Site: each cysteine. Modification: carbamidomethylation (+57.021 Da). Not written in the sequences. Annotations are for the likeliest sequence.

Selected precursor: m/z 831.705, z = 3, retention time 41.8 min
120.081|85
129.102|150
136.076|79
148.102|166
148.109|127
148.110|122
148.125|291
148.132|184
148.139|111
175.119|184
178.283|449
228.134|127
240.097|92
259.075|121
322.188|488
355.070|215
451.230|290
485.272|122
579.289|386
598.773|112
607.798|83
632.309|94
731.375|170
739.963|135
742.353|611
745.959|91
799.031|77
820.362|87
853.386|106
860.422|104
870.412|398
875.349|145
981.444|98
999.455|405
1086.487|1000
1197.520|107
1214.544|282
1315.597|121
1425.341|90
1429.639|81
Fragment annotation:
175.119  y1
322.188  y2
451.230  y3
579.289  y4
742.353  y5
870.412  y6
999.455  y7
1086.487  y8
1214.544  y9
1315.597  y10
1429.639  y12
228.134  b2
485.272  b4
632.309  b5
731.375  b6
860.422  b7
853.386  y6-17
981.444  y7-18
1197.520  y9-17
598.773  y9-18^2
120.081  imm. F
136.076  imm. Y
ID: LNKEM(+15.99)VEGM(+15.99)GGTQSEQYQEFR, 99%
Share of listed intensity explained: 67%; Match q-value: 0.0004; Protein match: Phosphatidylinositol 3-kinase catalytic subunit type 3 (PIK3C3, Q8NEB9); Location: 779-799; Organism: Homo sapiens

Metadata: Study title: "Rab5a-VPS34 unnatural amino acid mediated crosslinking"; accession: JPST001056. The sample originates from Homo sapiens. Sample details: material: SDS-PAGE gel band of crosslinked product (~126 kDa); treatment: crosslinking with Rab5a(Q79L)-GTP carrying BrCO6K at position 84; crosslinking partner: VPS34 complex II. Digestion enzyme: trypsin. Spectra were acquired on Orbitrap Fusion Lumos.